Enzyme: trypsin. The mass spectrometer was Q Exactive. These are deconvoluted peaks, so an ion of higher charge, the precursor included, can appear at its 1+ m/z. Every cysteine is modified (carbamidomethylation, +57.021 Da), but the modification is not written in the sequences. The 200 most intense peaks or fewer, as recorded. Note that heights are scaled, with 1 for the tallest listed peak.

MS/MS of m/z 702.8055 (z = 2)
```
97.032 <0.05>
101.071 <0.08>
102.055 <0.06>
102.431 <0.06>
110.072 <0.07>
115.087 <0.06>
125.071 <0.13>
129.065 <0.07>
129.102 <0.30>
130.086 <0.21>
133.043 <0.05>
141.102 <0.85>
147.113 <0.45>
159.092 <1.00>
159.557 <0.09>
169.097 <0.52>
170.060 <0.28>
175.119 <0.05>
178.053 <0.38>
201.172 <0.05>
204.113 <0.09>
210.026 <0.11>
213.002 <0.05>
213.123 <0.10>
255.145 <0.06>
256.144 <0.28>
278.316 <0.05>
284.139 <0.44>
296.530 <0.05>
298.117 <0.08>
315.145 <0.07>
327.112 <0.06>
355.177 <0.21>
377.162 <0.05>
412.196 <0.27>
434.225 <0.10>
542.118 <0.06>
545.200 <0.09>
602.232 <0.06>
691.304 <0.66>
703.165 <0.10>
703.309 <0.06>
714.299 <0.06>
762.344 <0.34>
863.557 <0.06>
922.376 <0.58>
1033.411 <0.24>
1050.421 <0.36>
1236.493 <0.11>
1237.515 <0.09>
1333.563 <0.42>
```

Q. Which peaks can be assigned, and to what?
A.
101.071 → imm(Q)
102.055 → imm(E)
129.102 → y1-H2O
130.086 → y1-NH3
133.043 → imm(C(cam))
141.102 → a2
147.113 → y1
159.092 → imm(W)
169.097 → b2
256.144 → internal PW-CO
284.139 → internal PW
315.145 → internal WQ
355.177 → b3
412.196 → internal PWQ
434.225 → y4
545.200 → internal PCSAE
691.304 → y6
714.299 → b6
762.344 → y7
922.376 → y8
1033.411 → y9-NH3
1050.421 → y9
1236.493 → y10
1333.563 → y11

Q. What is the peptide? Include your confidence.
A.
  APWQCAPCSAEK	99%

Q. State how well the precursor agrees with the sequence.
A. Compared with the calculated m/z (702.8054), the error amounts to +0.2 ppm.